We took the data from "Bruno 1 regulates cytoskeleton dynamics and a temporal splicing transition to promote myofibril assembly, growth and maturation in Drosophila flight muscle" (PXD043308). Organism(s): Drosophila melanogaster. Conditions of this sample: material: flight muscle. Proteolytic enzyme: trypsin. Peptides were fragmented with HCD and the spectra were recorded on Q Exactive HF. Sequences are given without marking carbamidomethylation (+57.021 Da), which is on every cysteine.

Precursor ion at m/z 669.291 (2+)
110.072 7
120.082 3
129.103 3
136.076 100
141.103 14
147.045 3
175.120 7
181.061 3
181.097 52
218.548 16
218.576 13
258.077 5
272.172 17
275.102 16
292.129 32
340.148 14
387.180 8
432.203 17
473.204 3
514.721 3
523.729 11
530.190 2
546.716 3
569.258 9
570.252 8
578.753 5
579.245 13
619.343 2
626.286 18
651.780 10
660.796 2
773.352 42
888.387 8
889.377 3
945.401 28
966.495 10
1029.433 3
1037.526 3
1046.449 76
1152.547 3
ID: YQTGDFGHCPR
Estimated probability: 0.99
Molecular formula: C57H80N18O18S; Share of listed intensity explained: 71%; Bond coverage: 9 of 10; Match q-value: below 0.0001
Fragment assignments:
110.072 → immonium H
120.082 → immonium F
136.076 → immonium Y
175.120 → y1+
272.172 → y2+
275.102 → b2-NH3+
292.129 → b2+
387.180 → y6++
432.203 → y3+
473.204 → y8++
514.721 → y9-H2O++
523.729 → y9++
569.258 → y4+
578.753 → y10-H2O++
579.245 → y10-NH3++
626.286 → y5+
773.352 → y6+
888.387 → y7+
945.401 → y8+
1046.449 → y9+